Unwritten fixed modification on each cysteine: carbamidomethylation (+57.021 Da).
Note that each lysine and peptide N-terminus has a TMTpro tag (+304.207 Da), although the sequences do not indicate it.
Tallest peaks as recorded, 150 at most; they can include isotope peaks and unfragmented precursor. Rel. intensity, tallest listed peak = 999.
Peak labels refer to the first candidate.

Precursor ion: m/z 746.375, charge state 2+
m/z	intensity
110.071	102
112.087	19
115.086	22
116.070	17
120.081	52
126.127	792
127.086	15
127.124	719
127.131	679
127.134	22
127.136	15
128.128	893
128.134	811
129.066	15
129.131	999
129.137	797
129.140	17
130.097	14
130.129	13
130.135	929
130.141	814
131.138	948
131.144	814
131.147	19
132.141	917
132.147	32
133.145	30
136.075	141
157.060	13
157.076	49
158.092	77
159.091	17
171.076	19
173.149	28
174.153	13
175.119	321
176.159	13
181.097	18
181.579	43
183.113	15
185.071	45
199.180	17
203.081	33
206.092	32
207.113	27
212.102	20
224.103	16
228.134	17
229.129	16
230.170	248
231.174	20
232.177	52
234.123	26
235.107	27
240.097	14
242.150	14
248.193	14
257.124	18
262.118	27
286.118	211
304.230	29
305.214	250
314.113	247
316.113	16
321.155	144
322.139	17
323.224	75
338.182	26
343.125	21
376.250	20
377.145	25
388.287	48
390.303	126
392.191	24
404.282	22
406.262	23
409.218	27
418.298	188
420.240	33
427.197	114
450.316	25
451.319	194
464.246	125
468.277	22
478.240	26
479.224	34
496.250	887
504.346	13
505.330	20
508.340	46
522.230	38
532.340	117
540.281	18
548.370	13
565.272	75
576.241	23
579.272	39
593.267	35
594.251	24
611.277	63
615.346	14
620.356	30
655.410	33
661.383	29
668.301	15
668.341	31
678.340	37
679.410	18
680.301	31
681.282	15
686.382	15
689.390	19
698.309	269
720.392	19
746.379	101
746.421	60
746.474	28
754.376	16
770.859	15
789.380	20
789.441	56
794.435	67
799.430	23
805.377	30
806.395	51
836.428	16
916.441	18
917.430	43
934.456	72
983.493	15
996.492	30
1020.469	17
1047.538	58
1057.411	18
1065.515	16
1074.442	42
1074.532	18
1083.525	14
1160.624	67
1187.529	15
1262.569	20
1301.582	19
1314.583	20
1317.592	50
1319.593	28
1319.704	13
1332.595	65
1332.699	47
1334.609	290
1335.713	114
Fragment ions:
175.12 y1
338.18 y2
409.22 y3
496.25 y4
611.28 y5
698.31 y6
1074.44 y9
418.30 b1
532.34 b2
679.41 b3
794.44 b4
996.49 b6
1083.53 b7
158.09 y1-17
321.16 y2-17
392.19 y3-17
478.24 y4-18
479.22 y4-17
593.27 y5-18
594.25 y5-17
680.30 y6-18
681.28 y6-17
1057.41 y9-17
1065.52 b7-18
390.30 a1
504.35 a2
207.11 internal AY-28
234.12 internal NF-28
235.11 internal AY
262.12 internal NF
322.14 internal SAY
377.15 internal NFD
112.09 R-17 immonium
120.08 F immonium
136.08 Y immonium
305.21 whole tag
126.13 tag reporter
127.12 tag reporter
127.13 tag reporter
127.13 tag reporter
127.14 tag reporter
128.13 tag reporter
128.13 tag reporter
129.13 tag reporter
129.14 tag reporter
129.14 tag reporter
130.13 tag reporter
130.14 tag reporter
130.14 tag reporter
131.14 tag reporter
131.14 tag reporter
131.15 tag reporter
132.14 tag reporter
132.15 tag reporter
133.15 tag reporter
First choice: INFDSN[Deamidated]SAYR (prob. 99%)
Monoisotopic mass: 1490.7326 Da
Share of listed intensity explained: 77%
Bonds covered: 9 of 9
Species: Mus musculus
Measured neutral mass: 1490.735 Da

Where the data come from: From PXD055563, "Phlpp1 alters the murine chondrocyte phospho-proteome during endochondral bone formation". Taxonomy: Mus musculus. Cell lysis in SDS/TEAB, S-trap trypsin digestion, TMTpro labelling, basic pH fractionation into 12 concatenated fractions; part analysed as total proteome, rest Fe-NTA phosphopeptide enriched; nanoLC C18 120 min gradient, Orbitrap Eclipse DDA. The sample: material: chondrocytes; extract: total protein (unenriched); fraction: 02. The protease used was trypsin.